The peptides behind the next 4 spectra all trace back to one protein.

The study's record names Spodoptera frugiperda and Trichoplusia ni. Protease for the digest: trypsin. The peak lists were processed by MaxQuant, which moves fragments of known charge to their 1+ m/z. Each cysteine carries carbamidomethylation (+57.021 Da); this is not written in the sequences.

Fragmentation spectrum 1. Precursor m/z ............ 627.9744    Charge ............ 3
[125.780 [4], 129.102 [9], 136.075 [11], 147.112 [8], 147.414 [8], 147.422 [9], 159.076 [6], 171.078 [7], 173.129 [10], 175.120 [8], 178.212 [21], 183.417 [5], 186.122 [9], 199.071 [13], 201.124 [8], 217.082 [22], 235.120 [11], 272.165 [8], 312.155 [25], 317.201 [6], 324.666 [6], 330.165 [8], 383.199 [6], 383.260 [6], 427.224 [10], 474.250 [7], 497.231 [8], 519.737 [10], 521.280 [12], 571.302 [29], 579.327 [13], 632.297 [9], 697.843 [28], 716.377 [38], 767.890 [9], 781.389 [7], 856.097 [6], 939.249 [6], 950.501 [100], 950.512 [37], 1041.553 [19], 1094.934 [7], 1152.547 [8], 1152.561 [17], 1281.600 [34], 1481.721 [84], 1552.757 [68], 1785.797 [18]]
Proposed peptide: ESIASLESDPHHSVAFR, near certain, 99%
Assigned peaks:
mz,ion
159.076,internal AS
173.129,internal SI-CO
175.120,y1
199.071,b2-H2O
201.124,internal SI
217.082,b2
235.120,internal PH
312.155,b3-H2O
330.165,b3
383.199,b4-H2O
427.224,y7^2+
579.327,y5
632.297,y11-H2O^2+
697.843,y12^2+
716.377,y6
950.501,y8
1152.561,y10
1281.600,y11
1481.721,y13
1552.757,y14

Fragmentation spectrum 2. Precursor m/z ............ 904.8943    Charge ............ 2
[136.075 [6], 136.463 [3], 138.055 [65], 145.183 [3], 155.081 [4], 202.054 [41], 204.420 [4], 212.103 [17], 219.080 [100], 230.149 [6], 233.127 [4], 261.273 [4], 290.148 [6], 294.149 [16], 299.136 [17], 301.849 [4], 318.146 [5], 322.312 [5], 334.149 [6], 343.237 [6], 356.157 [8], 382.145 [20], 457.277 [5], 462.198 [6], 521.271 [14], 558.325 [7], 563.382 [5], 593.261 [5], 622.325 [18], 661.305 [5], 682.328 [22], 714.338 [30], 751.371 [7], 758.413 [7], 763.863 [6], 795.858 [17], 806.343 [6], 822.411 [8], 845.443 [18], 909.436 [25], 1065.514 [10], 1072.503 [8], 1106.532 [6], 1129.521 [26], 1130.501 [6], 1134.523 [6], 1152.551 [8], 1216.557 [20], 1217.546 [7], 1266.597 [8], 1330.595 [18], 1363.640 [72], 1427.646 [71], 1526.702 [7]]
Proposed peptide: AM(+15.99)YPNSGYSAETGGIM(+15.99)K, near certain, 99%
Assigned peaks:
mz,ion
136.075,Y immonium
155.081,b2-CH4SO
212.103,internal PN
219.080,b2
230.149,y2-CH4SO
294.149,y2
299.136,internal PNS
318.146,b3-CH4SO
343.237,y3-CH4SO
356.157,internal PNSG
382.145,b3
457.277,y5-CH4SO
462.198,internal YPNS
521.271,y5
558.325,y6-CH4SO
622.325,y6
682.328,y14-CH4SO^2+
714.338,y14^2+
751.371,y7
763.863,y15-CH4SO^2+
795.858,y15^2+
822.411,y8
845.443,y9-CH4SO
909.436,y9
1072.503,y10
1129.521,y11
1152.551,y12-CH4SO
1216.557,y12
1266.597,y13-CH4SO
1330.595,y13
1427.646,y14

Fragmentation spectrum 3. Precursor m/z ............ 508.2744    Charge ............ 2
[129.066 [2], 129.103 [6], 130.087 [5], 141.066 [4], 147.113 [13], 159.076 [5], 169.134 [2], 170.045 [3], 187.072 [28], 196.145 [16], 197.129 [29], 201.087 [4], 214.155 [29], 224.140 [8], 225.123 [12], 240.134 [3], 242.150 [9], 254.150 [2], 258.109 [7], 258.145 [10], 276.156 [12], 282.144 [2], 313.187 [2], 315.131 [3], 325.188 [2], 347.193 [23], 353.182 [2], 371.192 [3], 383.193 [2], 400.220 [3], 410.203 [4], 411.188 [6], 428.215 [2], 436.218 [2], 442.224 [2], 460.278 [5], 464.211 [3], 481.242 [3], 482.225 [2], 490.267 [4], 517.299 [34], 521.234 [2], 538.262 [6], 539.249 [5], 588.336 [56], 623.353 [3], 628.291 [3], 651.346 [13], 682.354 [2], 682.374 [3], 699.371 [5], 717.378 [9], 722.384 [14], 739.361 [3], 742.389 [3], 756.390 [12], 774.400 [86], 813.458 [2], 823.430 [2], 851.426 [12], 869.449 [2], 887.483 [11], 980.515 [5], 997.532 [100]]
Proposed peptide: QLGEAGLAEK, near certain, 99%
Assigned peaks:
mz,ion
129.066,internal AG
129.103,y1-H2O
130.087,y1-NH3
147.113,y1
159.076,internal GE-CO
187.072,internal GE
201.087,internal EA
214.155,a2
224.140,b2-H2O
225.123,b2-NH3
242.150,b2
258.109,internal GEA
258.145,y2-H2O
276.156,y2
282.144,b3-NH3
313.187,internal AGLA
315.131,internal GEAG
347.193,y3
371.192,internal LGEA
400.220,a4
410.203,b4-H2O
411.188,b4-NH3
428.215,b4
460.278,y4
481.242,b5-H2O
482.225,b5-NH3
517.299,y5
538.262,b6-H2O
539.249,b6-NH3
588.336,y6
651.346,b7-H2O
699.371,y7-H2O
717.378,y7
722.384,b8-H2O
756.390,y8-H2O
774.400,y8
851.426,b9-H2O
887.483,y9

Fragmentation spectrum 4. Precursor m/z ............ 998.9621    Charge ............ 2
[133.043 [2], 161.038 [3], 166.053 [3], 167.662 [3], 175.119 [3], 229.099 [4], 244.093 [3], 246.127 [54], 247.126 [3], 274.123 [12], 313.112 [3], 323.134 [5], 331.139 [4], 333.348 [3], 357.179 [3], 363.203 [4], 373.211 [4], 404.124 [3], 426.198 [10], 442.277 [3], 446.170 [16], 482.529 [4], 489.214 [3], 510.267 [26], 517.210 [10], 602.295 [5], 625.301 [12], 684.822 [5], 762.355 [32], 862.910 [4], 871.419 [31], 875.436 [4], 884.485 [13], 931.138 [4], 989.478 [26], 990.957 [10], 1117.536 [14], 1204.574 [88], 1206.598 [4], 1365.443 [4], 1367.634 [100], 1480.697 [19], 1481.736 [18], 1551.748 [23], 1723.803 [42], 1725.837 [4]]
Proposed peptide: CIGDALYSQNLHDFTSR, near certain, 99%
Assigned peaks:
mz,ion
133.043,a1
175.119,y1
244.093,internal GDA
246.127,a2
274.123,b2
331.139,b3
357.179,internal IGDA
363.203,y3
446.170,b4
489.214,a5
510.267,y4
517.210,b5
625.301,y5
762.355,y6
875.436,y7
989.478,y8
1117.536,y9
1204.574,y10
1367.634,y11
1551.748,y13
1723.803,y15

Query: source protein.
Uncharacterized protein C05D11.1-like (LOC113501061, A0A7E5WAX2, Trichoplusia ni).

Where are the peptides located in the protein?
AMYPNSGYSAETGGIMK (170-186), ESIASLESDPHHSVAFR (389-405), CIGDALYSQNLHDFTSR (406-422), QLGEAGLAEK (481-490).

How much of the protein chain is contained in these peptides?
6%, that is 61 of 1004 residues.